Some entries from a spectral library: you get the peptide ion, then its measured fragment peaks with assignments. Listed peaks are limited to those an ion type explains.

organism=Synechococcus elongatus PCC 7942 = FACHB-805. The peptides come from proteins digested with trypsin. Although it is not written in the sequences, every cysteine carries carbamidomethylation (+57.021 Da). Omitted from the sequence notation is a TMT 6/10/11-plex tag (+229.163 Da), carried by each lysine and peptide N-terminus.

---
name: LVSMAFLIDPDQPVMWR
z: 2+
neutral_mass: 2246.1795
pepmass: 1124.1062
ions:
  120.081: 21  # immonium F
  158.093: 6  # y(1)-NH3
  159.092: 5  # immonium W
  169.134: 7  # internal PV-CO
  175.119: 32  # y(1)
  185.092: 5  # internal DP-CO
  197.129: 8  # internal PV
  213.087: 5  # internal DP
  230.171: 99  # cleaved tag
  315.260: 18  # a(1)
  341.146: 9  # internal PDQ
  343.254: 42  # b(1)
  344.172: 4  # y(2)-NH3
  414.328: 7  # a(2)
  442.323: 27  # b(2)
  529.355: 25  # b(3)
  632.401: 6  # a(4)
  642.384: 5  # b(4)-H2O
  660.394: 17  # b(4)
  688.360: 10  # y(5)
  731.433: 28  # b(5)
  799.391: 12  # y(6)-NH3
  816.419: 55  # y(6)
  850.508: 5  # a(6)
  878.501: 25  # b(6)
  991.586: 15  # b(7)
  1028.499: 100  # y(8)
  1104.673: 6  # b(8)
  1219.697: 17  # b(9)
  1516.764: 5  # y(12)
  1587.791: 4  # y(13)
  1805.872: 6  # y(15)
Posterior probability: 99%